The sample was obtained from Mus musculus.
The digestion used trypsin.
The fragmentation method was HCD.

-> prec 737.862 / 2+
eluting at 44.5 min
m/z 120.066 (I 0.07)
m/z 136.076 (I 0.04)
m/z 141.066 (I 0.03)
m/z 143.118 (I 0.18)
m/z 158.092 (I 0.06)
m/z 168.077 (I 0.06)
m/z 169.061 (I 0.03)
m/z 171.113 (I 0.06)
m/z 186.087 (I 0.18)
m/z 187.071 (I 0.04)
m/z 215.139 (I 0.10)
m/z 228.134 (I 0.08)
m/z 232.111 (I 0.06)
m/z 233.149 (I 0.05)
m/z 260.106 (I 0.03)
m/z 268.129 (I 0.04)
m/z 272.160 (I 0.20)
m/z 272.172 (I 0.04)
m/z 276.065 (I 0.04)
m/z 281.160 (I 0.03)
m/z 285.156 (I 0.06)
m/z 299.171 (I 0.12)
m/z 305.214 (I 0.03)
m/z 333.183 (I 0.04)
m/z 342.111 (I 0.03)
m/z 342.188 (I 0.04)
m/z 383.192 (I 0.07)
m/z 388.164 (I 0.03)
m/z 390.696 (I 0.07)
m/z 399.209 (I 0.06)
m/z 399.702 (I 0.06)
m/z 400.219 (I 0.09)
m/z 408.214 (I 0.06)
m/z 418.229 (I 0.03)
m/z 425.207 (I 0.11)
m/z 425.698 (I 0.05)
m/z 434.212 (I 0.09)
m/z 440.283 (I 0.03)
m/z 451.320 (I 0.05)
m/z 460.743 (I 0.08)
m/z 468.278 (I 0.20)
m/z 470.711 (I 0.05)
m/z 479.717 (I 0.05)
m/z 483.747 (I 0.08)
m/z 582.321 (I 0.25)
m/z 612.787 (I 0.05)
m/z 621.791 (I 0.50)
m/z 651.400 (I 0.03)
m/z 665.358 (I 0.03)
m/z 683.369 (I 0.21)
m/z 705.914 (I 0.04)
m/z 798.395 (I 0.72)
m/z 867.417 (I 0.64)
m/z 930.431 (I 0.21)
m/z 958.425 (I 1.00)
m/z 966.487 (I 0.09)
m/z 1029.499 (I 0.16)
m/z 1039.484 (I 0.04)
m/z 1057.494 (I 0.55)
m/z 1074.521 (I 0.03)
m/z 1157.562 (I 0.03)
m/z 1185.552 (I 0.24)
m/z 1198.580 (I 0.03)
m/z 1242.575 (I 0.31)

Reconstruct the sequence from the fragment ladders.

Neutral mass 1473.709 Da (precursor m/z 737.862, 2+).

From the C-terminus, the y series, with water plus one proton (19.018) as its origin:
y1 120.066: +101.048 = T
y2 233.149: +113.083 = L/I
y4 418.229: +185.080 = maybe A + N, or G + Q; order not shown
Last y -> MH+ (whole peptide): 1056.49 = an unassigned stretch

b-ion ladder, read starting at the N-terminus, from a single proton (1.007):
b1 468.278: +467.271 = Y with the terminal +304.21
b2 582.321: +114.043 = N
b3 683.369: +101.048 = T
b4 798.395: +115.026 = D
b5 958.425: +160.030 = C(+57.02)
b6 1057.494: +99.069 = V
b7 1185.552: +128.058 = Q
b8 1242.575: +57.023 = G
Remainder from the last b ion to MH+ minus water: 214.13 = maybe L/I + T; order not shown

Match: [TMTpro]-YNTDC[Carbamidomethyl]VQGLT, calculated mass 1473.709 Da. These steps cannot tell L from I.

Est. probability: 99%
Assignments:
m/z 120.066: y1+
m/z 136.076: Y immonium
m/z 143.118: int GL-CO
m/z 158.092: int QG-CO
m/z 171.113: int GL
m/z 186.087: int QG
m/z 215.139: y2-H2O+
m/z 228.134: int VQ
m/z 232.111: int C[Carbamidomethyl]V-CO
m/z 233.149: y2+
m/z 260.106: int C[Carbamidomethyl]V
m/z 272.160: y3-H2O+
m/z 276.065: int DC[Carbamidomethyl]
m/z 285.156: int VQG
m/z 299.171: int QGL
m/z 305.214: tag ion
m/z 388.164: int C[Carbamidomethyl]VQ
m/z 400.219: y4-H2O+
m/z 418.229: y4+
m/z 440.283: a1+
m/z 468.278: b1+
m/z 582.321: b2+
m/z 665.358: b3-H2O+
m/z 683.369: b3+
m/z 798.395: b4+
m/z 930.431: a5+
m/z 958.425: b5+
m/z 1029.499: a6+
m/z 1039.484: b6-H2O+
m/z 1057.494: b6+
m/z 1157.562: a7+
m/z 1185.552: b7+
m/z 1242.575: b8+